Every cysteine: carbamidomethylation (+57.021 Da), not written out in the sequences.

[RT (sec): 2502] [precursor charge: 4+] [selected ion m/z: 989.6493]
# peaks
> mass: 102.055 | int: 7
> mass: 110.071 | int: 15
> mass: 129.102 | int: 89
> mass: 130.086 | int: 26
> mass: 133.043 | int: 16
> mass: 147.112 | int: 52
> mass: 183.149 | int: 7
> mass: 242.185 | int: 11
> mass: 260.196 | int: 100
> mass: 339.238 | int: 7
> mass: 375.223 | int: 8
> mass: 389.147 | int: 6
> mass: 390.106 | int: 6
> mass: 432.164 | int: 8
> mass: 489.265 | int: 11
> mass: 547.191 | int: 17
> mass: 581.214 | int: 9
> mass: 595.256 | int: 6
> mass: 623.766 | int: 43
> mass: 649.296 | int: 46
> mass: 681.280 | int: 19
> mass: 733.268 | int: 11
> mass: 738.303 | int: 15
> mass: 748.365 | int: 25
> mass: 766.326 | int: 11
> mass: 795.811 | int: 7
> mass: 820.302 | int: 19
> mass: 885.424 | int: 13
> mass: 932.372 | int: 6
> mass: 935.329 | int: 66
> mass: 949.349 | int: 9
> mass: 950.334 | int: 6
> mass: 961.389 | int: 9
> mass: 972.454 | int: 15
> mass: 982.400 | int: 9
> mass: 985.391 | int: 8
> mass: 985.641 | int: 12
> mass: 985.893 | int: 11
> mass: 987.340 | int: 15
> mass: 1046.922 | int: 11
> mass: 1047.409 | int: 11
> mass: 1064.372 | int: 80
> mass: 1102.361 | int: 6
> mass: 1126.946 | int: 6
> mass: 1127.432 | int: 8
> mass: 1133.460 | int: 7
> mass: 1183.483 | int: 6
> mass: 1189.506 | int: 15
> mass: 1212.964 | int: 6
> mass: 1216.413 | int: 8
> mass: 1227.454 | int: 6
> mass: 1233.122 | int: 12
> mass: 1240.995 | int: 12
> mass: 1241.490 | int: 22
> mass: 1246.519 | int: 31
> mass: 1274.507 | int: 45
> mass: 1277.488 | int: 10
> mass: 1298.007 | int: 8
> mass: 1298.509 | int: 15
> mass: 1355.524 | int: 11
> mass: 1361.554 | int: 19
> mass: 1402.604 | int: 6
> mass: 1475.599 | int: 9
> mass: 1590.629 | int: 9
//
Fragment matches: {"147.112": "y1 +K", "260.196": "y2 +L", "375.223": "y3 +D", "489.265": "y4 +N", "649.296": "y5 +C", "748.365": "y6 +V", "885.424": "y7 +H", "972.454": "y8 +S", "1189.506": "y10 +GC", "595.256": "y10++", "1246.519": "y11 +G", "623.766": "y11++", "1361.554": "y12 +N(deam)", "681.280": "y12++", "1475.599": "y13 +N", "738.303": "y13++", "1590.629": "y14 +D", "795.811": "y14++", "932.372": "y16++ +CL", "1212.964": "y21++", "1277.488": "y22++ +E", "432.164": "b3 +DCR", "547.191": "b4 +D", "733.268": "b5 +W", "820.302": "b6 +S", "935.329": "b7 +D", "1064.372": "b8 +E", "581.214": "b9++ +P", "1274.507": "b10 +I", "1402.604": "b11 +K", "766.326": "b12++ +E", "982.400": "b16++", "1046.922": "b17++ +E", "1183.483": "b19++ +CL", "1240.995": "b20++ +D", "1298.007": "b21++ +N", "1355.524": "b22++ +N(deam)", "129.102": "y1-H2O", "130.086": "y1-NH3", "242.185": "y2-H2O", "985.391": "parent-NH3++++", "339.238": "internal PIK", "389.147": "internal DWS", "390.106": "internal CND", "102.055": "immonium E", "110.071": "immonium H", "133.043": "immonium C(cam)", "985.641": "parent-NH3++++ M+1", "985.893": "parent-NH3++++ M+2", "1241.490": "b20++ M+1", "1298.509": "b21++ M+1"}
Match: DCRDWSDEPIKECGTNECLDNN(deam)GGCSHVCNDLK - 0.99
Modifications: deamidation on N22
Matched intensity: 90%
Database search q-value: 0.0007
Organism: Homo sapiens
Precursor neutral mass: 3954.568 Da
Stretches of unproven order: D1-R3, C13-N16, C18-L19, G24-C25

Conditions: In terms of species, the sample is from Homo sapiens. The sample: material: cultured cells incubated with human plasma; treatment: human plasma and biotin (TurboID proximity labeling); extract: streptavidin pull-down of biotinylated proteins. Digestion enzyme: trypsin. Fragmentation by HCD; spectra measured on Q Exactive.